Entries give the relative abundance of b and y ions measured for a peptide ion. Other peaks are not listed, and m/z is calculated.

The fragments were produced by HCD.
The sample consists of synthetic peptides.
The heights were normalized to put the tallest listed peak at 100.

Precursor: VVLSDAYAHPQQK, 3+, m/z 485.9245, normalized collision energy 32
147.113|11 "y_1"
199.144|62 "b_2"
275.171|11 "y_2"
312.228|2 "b_3"
319.174|2 "y_5²⁺"
354.693|2 "y_6²⁺"
403.230|6 "y_3"
436.225|10 "y_7²⁺"
471.743|22 "y_8²⁺"
500.283|100 "y_4"
529.257|20 "y_9²⁺"
572.773|56 "y_10²⁺"
629.315|45 "y_11²⁺"
637.342|25 "y_5"
678.849|5 "y_12²⁺"
708.379|35 "y_6"
871.442|30 "y_7"
942.479|16 "y_8"
1057.506|19 "y_9"
1144.538|21 "y_10"

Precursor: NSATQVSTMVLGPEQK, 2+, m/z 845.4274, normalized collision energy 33
147.113|8 "y_1"
202.082|47 "b_2"
273.119|33 "b_3"
275.171|13 "y_2"
374.167|17 "b_4"
404.214|2 "y_3"
501.267|44 "y_4"
502.226|6 "b_5"
558.288|100 "y_5"
601.294|12 "b_6"
671.372|56 "y_6"
688.326|1 "b_7"
770.441|24 "y_7"
901.481|16 "y_8"
920.414|3 "b_9"
1002.529|21 "y_9"
1019.483|2 "b_10"
1089.561|86 "y_10"
1132.567|4 "b_11"
1188.629|38 "y_11"
1316.688|13 "y_12"
1417.736|14 "y_13"
1488.773|3 "y_14"

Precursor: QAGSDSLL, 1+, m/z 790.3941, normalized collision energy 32
132.102|7 "y_1"
200.103|100 "b_2"
245.186|45 "y_2"
257.124|41 "b_3"
332.218|10 "y_3"
344.156|55 "b_4"
459.183|66 "b_5"
546.215|62 "b_6"
659.299|76 "b_7"
662.336|14 "y_7"

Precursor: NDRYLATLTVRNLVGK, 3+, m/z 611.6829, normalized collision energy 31
147.113|32 "y_1"
204.134|64 "y_2"
230.077|2 "b_2"
303.203|9 "y_3"
386.178|2 "b_3"
393.253|3 "y_7²⁺"
417.709|6 "b_7²⁺"
443.777|5 "y_8²⁺"
500.319|6 "y_9²⁺"
524.775|3 "b_9²⁺"
550.843|5 "y_10²⁺"
586.362|5 "y_11²⁺"
642.904|2 "y_12²⁺"
652.359|8 "b_11²⁺"
662.326|6 "b_5"
686.431|5 "y_6"
709.381|27 "b_12²⁺"
724.435|4 "y_13²⁺"
733.363|13 "b_6"
765.923|50 "b_13²⁺"
785.499|7 "y_7"
815.457|100 "b_14²⁺"
834.410|17 "b_7"
843.968|50 "b_15²⁺"
886.547|16 "y_8"
947.495|6 "b_8"
999.631|5 "y_9"
1048.542|3 "b_9"

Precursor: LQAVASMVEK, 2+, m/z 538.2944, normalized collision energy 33
147.113|33 "y_1"
242.150|61 "b_2"
276.155|11 "y_2"
313.187|24 "b_3"
375.224|19 "y_3"
506.264|7 "y_4"
593.296|21 "y_5"
664.333|42 "y_6"
763.402|32 "y_7"
834.439|100 "y_8"
962.498|5 "y_9"

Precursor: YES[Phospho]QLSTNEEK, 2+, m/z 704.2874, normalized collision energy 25
147.113|12 "y_1"
276.155|15 "y_2"
293.113|45 "b_2"
405.198|5 "y_3"
460.112|10 "b_3"
519.241|15 "y_4"
620.289|23 "y_5"
701.254|15 "b_5"
707.321|100 "y_6"
820.405|44 "y_7"
948.463|14 "y_8"
1115.462|47 "y_9"

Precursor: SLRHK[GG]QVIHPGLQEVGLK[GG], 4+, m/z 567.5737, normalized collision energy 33
201.123|5 "b_2"
216.134|3 "y_3²⁺"
247.645|4 "b_4²⁺"
261.156|78 "y_1"
357.224|8 "b_3"
368.714|7 "b_5²⁺"
374.240|23 "y_2"
405.235|5 "b_9³⁺"
431.261|12 "y_3"
432.744|15 "b_6²⁺"
456.593|27 "b_11³⁺"
482.278|21 "b_7²⁺"
494.283|24 "b_4"
530.330|5 "y_4"
536.974|42 "b_13³⁺"
538.820|14 "b_8²⁺"
579.988|54 "b_14³⁺"
607.349|100 "b_9²⁺"
613.011|7 "b_15³⁺"
632.018|15 "b_16³⁺"
684.386|15 "b_11²⁺"
727.419|11 "y_17³⁺"
740.928|30 "b_12²⁺"
804.958|33 "b_13²⁺"
869.479|89 "b_14²⁺"
919.013|13 "b_15²⁺"
947.524|95 "b_16²⁺"
1076.632|21 "b_8"
1213.691|20 "b_9"

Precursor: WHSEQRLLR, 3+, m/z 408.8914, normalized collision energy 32
175.119|30 "y_1"
279.198|1 "y_4²⁺"
288.203|11 "y_2"
324.146|19 "b_2"
343.227|63 "y_5²⁺"
401.287|14 "y_3"
407.748|7 "y_6²⁺"
451.264|100 "y_7²⁺"
519.794|90 "y_8²⁺"
525.778|1 "b_8²⁺"
540.220|1 "b_4"
668.279|2 "b_5"
685.447|2 "y_5"
901.521|2 "y_7"

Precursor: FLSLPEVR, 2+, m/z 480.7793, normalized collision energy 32
175.119|5 "y_1"
250.645|5 "y_4²⁺"
261.160|17 "b_2"
274.187|15 "y_2"
348.192|8 "b_3"
500.283|42 "y_4"
613.367|9 "y_5"
700.399|100 "y_6"
813.483|9 "y_7"

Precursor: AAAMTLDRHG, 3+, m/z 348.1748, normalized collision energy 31
143.081|35 "b_2"
213.098|14 "y_2"
214.119|2 "b_3"
299.159|6 "y_5²⁺"
349.683|19 "y_6²⁺"
369.199|30 "y_3"
415.203|15 "y_7²⁺"
450.721|5 "y_8²⁺"
484.226|40 "y_4"
597.310|49 "y_5"
698.358|100 "y_6"
829.398|16 "y_7"
830.419|7 "b_8"
900.436|2 "y_8"

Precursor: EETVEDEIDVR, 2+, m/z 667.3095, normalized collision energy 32
175.119|17 "y_1"
259.092|21 "b_2"
274.187|77 "y_2"
360.140|9 "b_3"
389.214|13 "y_3"
459.209|3 "b_4"
502.298|13 "y_4"
631.341|25 "y_5"
746.368|53 "y_6"
875.411|100 "y_7"
974.479|30 "y_8"
1075.527|32 "y_9"

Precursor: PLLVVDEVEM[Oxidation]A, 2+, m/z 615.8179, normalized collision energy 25
211.144|34 "b_2"
237.090|100 "y_2"
324.228|35 "b_3"
366.133|35 "y_3"
423.297|45 "b_4"
465.201|12 "y_4"
522.365|39 "b_5"
594.244|6 "y_5"
637.392|22 "b_6"
709.271|8 "y_6"
766.435|46 "b_7"
808.339|5 "y_7"
865.503|36 "b_8"
994.546|54 "b_9"

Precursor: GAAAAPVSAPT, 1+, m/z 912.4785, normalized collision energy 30
200.103|19 "b_3"
217.118|72 "y_2"
271.140|80 "b_4"
342.177|78 "b_5"
538.298|19 "b_7"
571.309|100 "y_6"
625.330|65 "b_8"
642.346|22 "y_7"
696.367|50 "b_9"